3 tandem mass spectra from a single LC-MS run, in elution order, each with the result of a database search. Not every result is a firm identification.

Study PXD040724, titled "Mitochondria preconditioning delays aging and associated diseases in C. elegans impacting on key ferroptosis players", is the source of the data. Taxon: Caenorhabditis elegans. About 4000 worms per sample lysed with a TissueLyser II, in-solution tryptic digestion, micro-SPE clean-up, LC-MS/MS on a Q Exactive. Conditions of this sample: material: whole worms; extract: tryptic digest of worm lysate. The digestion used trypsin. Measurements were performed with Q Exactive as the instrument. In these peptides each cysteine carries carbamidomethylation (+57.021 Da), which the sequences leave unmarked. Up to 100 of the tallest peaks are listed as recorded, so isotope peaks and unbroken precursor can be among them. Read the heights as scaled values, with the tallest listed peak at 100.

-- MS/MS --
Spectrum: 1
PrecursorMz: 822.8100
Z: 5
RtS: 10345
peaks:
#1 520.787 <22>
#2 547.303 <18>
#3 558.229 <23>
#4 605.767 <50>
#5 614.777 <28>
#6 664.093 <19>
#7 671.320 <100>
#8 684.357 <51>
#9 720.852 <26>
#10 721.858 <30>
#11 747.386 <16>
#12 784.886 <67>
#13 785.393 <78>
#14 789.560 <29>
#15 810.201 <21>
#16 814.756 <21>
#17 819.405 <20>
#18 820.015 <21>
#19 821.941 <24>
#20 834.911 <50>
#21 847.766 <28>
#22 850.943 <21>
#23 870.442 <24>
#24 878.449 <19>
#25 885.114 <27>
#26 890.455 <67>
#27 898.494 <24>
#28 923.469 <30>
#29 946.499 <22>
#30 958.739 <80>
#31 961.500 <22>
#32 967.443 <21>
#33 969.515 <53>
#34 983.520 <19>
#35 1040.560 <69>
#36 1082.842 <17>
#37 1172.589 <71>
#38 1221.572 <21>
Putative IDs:
  M(+15.99)MHTRPEESLLVQVVSQMEKETNQQVAALTHQMIR as its M+1 isotope (outside chance)
  MM(+15.99)HTRPEESLLVQVVSQMEKETNQQVAALTHQMIR as its M+1 isotope (outside chance)
  M(+15.99)MHTRPEESLLVQVVSQMEKETN(+0.98)QQVAALTHQMIR (outside chance)
  M(+15.99)MHTRPEESLLVQVVSQ(+0.98)MEKETNQQVAALTHQMIR (outside chance)
Marked peaks (first sequence): 520.787 = y9^2, 547.303 = y4, 558.229 = b9^2, 605.767 = b10-H2O^2, 614.777 = b10^2, 671.320 = b11^2, 684.357 = y5, 720.852 = b12^2, 784.886 = b13^2, 785.393 = y6, 814.756 = y21^3, 847.766 = y22^3, 870.442 = y15^2, 890.455 = y23^3, 898.494 = y7, 923.469 = y24^3, 969.515 = y8, 1040.560 = y9

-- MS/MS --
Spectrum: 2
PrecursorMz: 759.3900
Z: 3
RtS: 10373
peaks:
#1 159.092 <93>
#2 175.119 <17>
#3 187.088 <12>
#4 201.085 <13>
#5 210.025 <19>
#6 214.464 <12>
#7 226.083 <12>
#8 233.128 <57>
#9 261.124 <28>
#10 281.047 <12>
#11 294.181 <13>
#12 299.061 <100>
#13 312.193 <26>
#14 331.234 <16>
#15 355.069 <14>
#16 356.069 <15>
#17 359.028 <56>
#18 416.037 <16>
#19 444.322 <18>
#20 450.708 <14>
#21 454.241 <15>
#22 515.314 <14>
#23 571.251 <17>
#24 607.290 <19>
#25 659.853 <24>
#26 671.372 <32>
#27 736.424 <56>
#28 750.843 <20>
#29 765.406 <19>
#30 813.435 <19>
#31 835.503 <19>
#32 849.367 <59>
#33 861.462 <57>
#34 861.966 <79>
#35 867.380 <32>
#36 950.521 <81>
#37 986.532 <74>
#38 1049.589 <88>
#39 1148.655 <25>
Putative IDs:
  EMKEAFMPYVVDVYELAIK as its M+1 isotope (probable)
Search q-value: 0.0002
Marked peaks: 331.234 = y3, 444.322 = y4, 571.251 = b5-H2O, 736.424 = y6, 835.503 = y7, 849.367 = b7-H2O, 867.380 = b7, 950.521 = y8, 1049.589 = y9, 1148.655 = y10

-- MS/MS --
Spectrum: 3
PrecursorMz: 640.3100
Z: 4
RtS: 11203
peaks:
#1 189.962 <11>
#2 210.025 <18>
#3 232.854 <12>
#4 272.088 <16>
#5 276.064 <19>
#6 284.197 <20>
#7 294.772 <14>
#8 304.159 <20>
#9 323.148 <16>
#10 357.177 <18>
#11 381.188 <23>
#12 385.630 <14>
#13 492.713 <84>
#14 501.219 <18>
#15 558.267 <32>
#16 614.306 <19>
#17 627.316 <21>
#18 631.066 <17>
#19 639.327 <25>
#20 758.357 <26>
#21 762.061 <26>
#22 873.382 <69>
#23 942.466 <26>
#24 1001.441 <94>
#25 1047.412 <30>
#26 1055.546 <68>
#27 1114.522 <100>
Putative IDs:
  DCSNDLRDALGIILQDMSHVER as its M+1 isotope (probable)
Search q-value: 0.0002
Marked peaks: 276.064 = b2, 284.197 = int LGI, 304.159 = y2, 357.177 = int LQD, 492.713 = y8-NH3^2, 501.219 = y8^2, 614.306 = y10^2, 627.316 = y5, 758.357 = y6, 873.382 = y7, 1001.441 = y8, 1047.412 = b9, 1114.522 = y9